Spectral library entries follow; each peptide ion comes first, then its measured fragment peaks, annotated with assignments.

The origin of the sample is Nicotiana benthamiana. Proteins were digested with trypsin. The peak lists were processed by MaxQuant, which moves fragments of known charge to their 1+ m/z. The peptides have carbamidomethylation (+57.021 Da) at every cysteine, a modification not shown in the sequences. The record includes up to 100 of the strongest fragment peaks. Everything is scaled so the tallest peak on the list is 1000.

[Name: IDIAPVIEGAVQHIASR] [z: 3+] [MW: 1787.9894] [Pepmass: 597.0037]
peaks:
• m=101.071 h=150 [Q immonium]
• m=102.055 h=26 [E immonium]
• m=110.071 h=23 [H immonium]
• m=120.081 h=230
• m=123.080 h=24
• m=128.107 h=26
• m=129.102 h=111
• m=130.086 h=67
• m=136.075 h=33
• m=143.118 h=29
• m=147.113 h=112
• m=157.133 h=24
• m=169.133 h=156
• m=171.149 h=501
• m=173.128 h=53
• m=175.119 h=27 [y1+]
• m=185.128 h=28
• m=185.165 h=30
• m=187.144 h=137
• m=197.128 h=185
• m=199.144 h=154
• m=199.180 h=33
• m=201.123 h=79 [a2+]
• m=214.155 h=68
• m=215.139 h=43
• m=227.175 h=24
• m=228.134 h=59 [int GAV]
• m=229.118 h=175 [b2+]
• m=233.164 h=29
• m=242.150 h=53
• m=252.135 h=30
• m=268.166 h=26 [int APV]
• m=270.145 h=54
• m=300.155 h=39 [int DIA]
• m=301.187 h=80
• m=310.212 h=62 [int PVI]
• m=314.207 h=25 [a3+]
• m=320.161 h=29
• m=327.203 h=123
• m=333.188 h=42 [y3+]
• m=342.202 h=130 [b3+]
• m=353.181 h=30
• m=398.240 h=256
• m=413.239 h=24 [b4+]
• m=439.255 h=31 [int PVIE]
• m=446.272 h=23 [y4+]
• m=545.307 h=32
• m=583.331 h=61 [y5+]
• m=588.285 h=28
• m=616.343 h=27
• m=705.356 h=75
• m=711.389 h=82 [y6+]
• m=715.412 h=47
• m=721.877 h=29
• m=753.360 h=42
• m=810.460 h=52 [y7+]
• m=868.386 h=36
• m=881.496 h=38 [y8+]
• m=921.458 h=77
• m=938.515 h=269 [y9+]
• m=1000.586 h=98
• m=1034.541 h=78
• m=1067.559 h=296 [y10+]
• m=1072.571 h=416
• m=1080.580 h=27
• m=1106.520 h=43
• m=1143.641 h=30
• m=1171.640 h=96
• m=1177.591 h=91
• m=1180.642 h=431 [y11+]
• m=1191.608 h=66
• m=1214.682 h=35
• m=1219.600 h=71
• m=1234.613 h=303
• m=1234.639 h=53
• m=1242.676 h=402
• m=1279.714 h=66 [y12+]
• m=1288.666 h=36
• m=1329.689 h=32
• m=1332.685 h=45
• m=1347.698 h=466
• m=1347.715 h=23
• m=1361.749 h=288
• m=1376.763 h=686 [y13+]
• m=1389.745 h=539
• m=1443.725 h=78
• m=1447.798 h=151 [y14+]
• m=1460.779 h=561
• m=1486.797 h=60
• m=1553.813 h=53
• m=1558.836 h=30
• m=1559.817 h=50
• m=1571.820 h=933
• m=1588.840 h=1000
• m=1612.877 h=28
• m=1640.869 h=124
• m=1652.872 h=29
• m=1658.883 h=67 [y16-NH3+]
• m=1687.908 h=455
• m=1786.982 h=593
$$$$
Confidence in the match: very high

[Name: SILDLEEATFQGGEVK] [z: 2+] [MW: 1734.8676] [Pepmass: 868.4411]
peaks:
• m=101.071 h=28 [Q immonium]
• m=102.055 h=24 [E immonium]
• m=110.071 h=39
• m=120.081 h=100 [F immonium]
• m=128.107 h=20
• m=129.102 h=66 [y1-H2O+]
• m=130.086 h=32 [y1-NH3+]
• m=136.075 h=84
• m=143.118 h=26
• m=147.113 h=84 [y1+]
• m=155.081 h=15
• m=157.097 h=16
• m=157.133 h=19
• m=159.091 h=16
• m=169.097 h=16
• m=169.133 h=26
• m=173.128 h=228 [a2+]
• m=175.119 h=56
• m=183.149 h=18
• m=185.092 h=16
• m=185.128 h=17
• m=186.087 h=18 [int QG]
• m=187.144 h=19
• m=197.128 h=19
• m=199.180 h=29 [int IL-CO]
• m=201.087 h=17 [int EA]
• m=201.123 h=266 [b2+]
• m=212.102 h=16
• m=215.139 h=28 [int LE-CO]
• m=227.175 h=21 [int IL]
• m=228.135 h=21
• m=229.118 h=53 [int LD]
• m=241.191 h=18
• m=243.134 h=81 [int LE]
• m=246.180 h=34 [y2+]
• m=269.186 h=19
• m=272.172 h=20
• m=298.140 h=19
• m=299.171 h=29
• m=312.119 h=16 [int EEA-H2O]
• m=314.135 h=25
• m=314.208 h=39 [b3+]
• m=330.129 h=28 [int EEA]
• m=342.202 h=40 [int ILD]
• m=411.225 h=58 [b4-H2O+]
• m=429.235 h=112 [b4+]
• m=482.308 h=67
• m=489.267 h=66 [y5+]
• m=514.265 h=17
• m=514.321 h=19 [a5+]
• m=520.247 h=16
• m=524.309 h=20 [b5-H2O+]
• m=542.321 h=18 [b5+]
• m=600.295 h=32 [y6-NH3+]
• m=617.323 h=68 [y6+]
• m=642.379 h=17
• m=669.313 h=18
• m=689.398 h=17
• m=690.401 h=52
• m=764.393 h=102 [y7+]
• m=764.483 h=41
• m=784.942 h=69
• m=841.412 h=18
• m=846.459 h=33
• m=848.507 h=30
• m=850.448 h=43
• m=850.573 h=17
• m=858.935 h=38
• m=859.417 h=42
• m=859.930 h=49 [precursor-NH3++]
• m=865.441 h=181 [y8+]
• m=892.541 h=59
• m=919.446 h=17 [y9-NH3+]
• m=936.477 h=220 [y9+]
• m=948.504 h=43
• m=954.480 h=16 [b9-H2O+]
• m=961.487 h=18
• m=962.503 h=19
• m=992.518 h=34
• m=995.493 h=16
• m=1003.475 h=42
• m=1019.515 h=37
• m=1025.565 h=130
• m=1047.513 h=25 [y10-H2O+]
• m=1060.583 h=15
• m=1065.519 h=296 [y10+]
• m=1117.555 h=15
• m=1162.631 h=78
• m=1176.556 h=47 [y11-H2O+]
• m=1194.562 h=312 [y11+]
• m=1236.591 h=17
• m=1274.731 h=35
• m=1292.679 h=20
• m=1307.643 h=125 [y12+]
• m=1394.665 h=24
• m=1422.668 h=167 [y13+]
• m=1517.752 h=15 [y14-H2O+]
• m=1535.759 h=56 [y14+]
• m=1670.880 h=112
• m=1734.875 h=1000
$$$$
Confidence in the match: very high

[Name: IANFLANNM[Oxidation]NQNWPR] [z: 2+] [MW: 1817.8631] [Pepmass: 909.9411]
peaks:
• m=114.091 h=213
• m=120.081 h=74 [F immonium]
• m=129.102 h=85
• m=130.086 h=34
• m=136.075 h=49
• m=147.113 h=88
• m=157.133 h=40 [a2+]
• m=159.092 h=32 [W immonium]
• m=171.113 h=39
• m=175.119 h=84 [y1+]
• m=183.113 h=38
• m=185.128 h=69 [b2+]
• m=186.087 h=32
• m=187.144 h=34
• m=193.097 h=51
• m=201.123 h=118
• m=211.108 h=238
• m=215.139 h=42
• m=229.118 h=144
• m=234.123 h=73
• m=234.145 h=241
• m=242.150 h=63
• m=261.159 h=50
• m=262.118 h=79
• m=272.172 h=422 [y2+]
• m=282.145 h=192 [b3-NH3+]
• m=289.154 h=73
• m=299.171 h=225 [b3+]
• m=300.156 h=65
• m=333.156 h=102 [int ANF]
• m=339.166 h=136
• m=351.203 h=31
• m=357.177 h=1000
• m=375.202 h=71 [int NFL]
• m=401.220 h=52
• m=402.240 h=54
• m=408.223 h=60
• m=418.245 h=157 [a4+]
• m=420.224 h=202
• m=429.213 h=67 [b4-NH3+]
• m=442.267 h=129
• m=446.239 h=227 [b4+]
• m=452.251 h=76
• m=458.250 h=119 [y3+]
• m=470.260 h=352
• m=491.261 h=165
• m=500.249 h=52
• m=509.272 h=98
• m=514.302 h=49
• m=517.276 h=53
• m=523.288 h=60
• m=531.328 h=35 [a5+]
• m=541.297 h=289
• m=559.325 h=52 [b5+]
• m=572.295 h=80 [y4+]
• m=617.328 h=86
• m=620.303 h=87
• m=622.355 h=44
• m=664.365 h=52
• m=670.340 h=72
• m=700.352 h=51 [y5+]
• m=707.335 h=240
• m=708.351 h=41
• m=814.394 h=115 [y6+]
• m=820.420 h=124
• m=892.415 h=30
• m=901.439 h=53
• m=907.451 h=335
• m=912.441 h=76
• m=961.428 h=73 [y7+]
• m=999.474 h=46
• m=1011.476 h=80 [y8-CH4SO+]
• m=1018.484 h=64
• m=1035.510 h=155
• m=1075.474 h=134 [y8+]
• m=1111.548 h=64
• m=1125.515 h=161 [y9-CH4SO+]
• m=1132.526 h=51
• m=1149.551 h=461
• m=1172.487 h=58 [y9-NH3+]
• m=1189.515 h=348 [y9+]
• m=1196.556 h=291 [y10-CH4SO+]
• m=1204.550 h=126
• m=1208.592 h=218
• m=1243.529 h=113 [y10-NH3+]
• m=1260.552 h=625 [y10+]
• m=1278.595 h=530
• m=1309.638 h=86 [y11-CH4SO+]
• m=1331.634 h=32
• m=1332.606 h=87
• m=1349.632 h=897
• m=1356.612 h=35 [y11-NH3+]
• m=1360.603 h=32
• m=1371.656 h=380
• m=1373.634 h=188 [y11+]
• m=1462.721 h=88
• m=1502.714 h=37
• m=1519.730 h=214
• m=1590.774 h=139
• m=1799.887 h=52
$$$$
Confidence in the match: very high

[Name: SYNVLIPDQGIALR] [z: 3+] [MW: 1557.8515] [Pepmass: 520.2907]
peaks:
• m=101.071 h=82 [Q immonium]
• m=102.055 h=81
• m=110.071 h=175
• m=120.081 h=745
• m=128.107 h=295
• m=129.102 h=205
• m=130.065 h=45
• m=130.086 h=92
• m=133.086 h=228
• m=136.076 h=264 [Y immonium]
• m=143.118 h=67
• m=147.113 h=180
• m=149.045 h=167
• m=157.134 h=43
• m=159.091 h=113
• m=167.056 h=52
• m=169.086 h=51
• m=169.134 h=38
• m=171.113 h=41
• m=173.128 h=40
• m=175.119 h=217 [y1+]
• m=177.112 h=89
• m=183.112 h=63
• m=183.149 h=216
• m=185.092 h=92
• m=185.165 h=44
• m=186.123 h=80
• m=197.128 h=54
• m=199.180 h=91
• m=201.123 h=78
• m=211.144 h=136
• m=211.180 h=71
• m=213.087 h=175
• m=213.159 h=45
• m=214.118 h=93
• m=215.139 h=43
• m=223.064 h=43
• m=223.108 h=285 [a2+]
• m=227.175 h=59
• m=231.112 h=58
• m=233.130 h=100
• m=235.108 h=42
• m=239.176 h=40
• m=242.150 h=40 [int GIA]
• m=261.125 h=112
• m=275.127 h=65
• m=279.134 h=160
• m=281.051 h=122
• m=282.051 h=133
• m=288.203 h=128 [y2+]
• m=294.182 h=61
• m=299.060 h=672
• m=327.203 h=123 [int NVL]
• m=341.144 h=75 [int PDQ]
• m=344.976 h=48
• m=345.977 h=53
• m=359.240 h=204 [y3+]
• m=360.029 h=53
• m=360.156 h=41
• m=365.145 h=203 [b3+]
• m=374.210 h=48
• m=415.036 h=47
• m=416.036 h=212
• m=416.249 h=78
• m=431.192 h=73
• m=436.219 h=71 [a4+]
• m=456.318 h=90
• m=464.214 h=218 [b4+]
• m=472.324 h=41 [y4+]
• m=503.306 h=93
• m=522.304 h=56
• m=529.345 h=354 [y5+]
• m=532.276 h=82
• m=549.299 h=64 [a5+]
• m=560.272 h=51 [b5-NH3+]
• m=577.298 h=154 [b5+]
• m=597.337 h=75
• m=628.332 h=56
• m=633.296 h=88
• m=640.376 h=71 [y6-NH3+]
• m=648.373 h=45
• m=650.365 h=70
• m=657.404 h=289 [y6+]
• m=694.350 h=101
• m=722.383 h=41
• m=732.439 h=398
• m=772.430 h=241 [y7+]
• m=779.415 h=50
• m=803.428 h=47
• m=828.451 h=137
• m=841.421 h=40
• m=852.458 h=99 [y8-NH3+]
• m=863.445 h=42
• m=869.483 h=1000 [y8+]
• m=942.466 h=80
• m=1009.513 h=430
• m=1010.648 h=46
• m=1079.527 h=110
• m=1198.571 h=85
• m=1216.588 h=127
$$$$
Confidence in the match: very high

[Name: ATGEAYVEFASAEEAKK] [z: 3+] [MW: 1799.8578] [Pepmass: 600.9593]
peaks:
• m=100.076 h=57
• m=101.071 h=14
• m=102.055 h=36 [E immonium]
• m=110.060 h=14
• m=110.071 h=13
• m=120.081 h=193 [F immonium]
• m=127.086 h=40
• m=129.102 h=106 [y1-H2O+]
• m=130.086 h=28 [y1-NH3+]
• m=131.081 h=28
• m=136.075 h=57 [Y immonium]
• m=141.102 h=34
• m=143.118 h=25
• m=145.097 h=126 [a2+]
• m=147.113 h=76 [y1+]
• m=155.081 h=26 [b2-H2O+]
• m=159.076 h=39
• m=169.097 h=80
• m=171.113 h=17
• m=173.092 h=100 [b2+]
• m=175.119 h=75
• m=187.071 h=37
• m=187.144 h=14
• m=199.180 h=116
• m=207.112 h=19
• m=212.103 h=27 [b3-H2O+]
• m=215.139 h=18
• m=227.175 h=78
• m=229.118 h=19
• m=233.165 h=145
• m=235.108 h=24
• m=235.144 h=15
• m=242.150 h=16
• m=243.134 h=17
• m=244.092 h=23
• m=258.108 h=44 [int GEA]
• m=261.160 h=111
• m=268.165 h=38
• m=272.106 h=41
• m=276.155 h=19
• m=288.119 h=15 [int TGE]
• m=298.212 h=43
• m=387.131 h=31
• m=390.202 h=46
• m=407.755 h=19
• m=408.223 h=17
• m=418.239 h=35
• m=421.172 h=21 [int GEAY]
• m=432.246 h=38
• m=475.288 h=15 [y4+]
• m=529.243 h=27
• m=533.267 h=43
• m=545.330 h=52
• m=555.278 h=15 [y10++]
• m=557.237 h=14
• m=561.299 h=39
• m=573.360 h=25
• m=583.301 h=16
• m=604.330 h=16 [y5+]
• m=627.384 h=47
• m=644.396 h=95
• m=646.351 h=28
• m=647.354 h=44
• m=675.369 h=27 [y6+]
• m=676.343 h=44
• m=701.418 h=45
• m=707.345 h=27
• m=717.371 h=14
• m=718.371 h=14
• m=728.440 h=14
• m=729.444 h=21
• m=762.399 h=104 [y7+]
• m=803.358 h=16 [b8-H2O+]
• m=805.384 h=80
• m=809.414 h=43
• m=810.417 h=92
• m=814.504 h=95
• m=828.451 h=32
• m=833.434 h=88 [y8+]
• m=868.488 h=26
• m=904.454 h=51
• m=908.479 h=19
• m=921.450 h=58
• m=929.530 h=56
• m=932.491 h=67
• m=938.456 h=43
• m=939.458 h=257
• m=957.559 h=15
• m=967.553 h=16
• m=975.491 h=130
• m=980.503 h=98 [y9+]
• m=1052.543 h=81
• m=1109.545 h=135 [y10+]
• m=1182.619 h=45
• m=1200.624 h=1000
• m=1208.615 h=104 [y11+]
• m=1371.676 h=60 [y12+]
• m=1442.716 h=47 [y13+]
• m=1571.762 h=18 [y14+]
• m=1628.779 h=82 [y15+]
$$$$
Confidence in the match: very high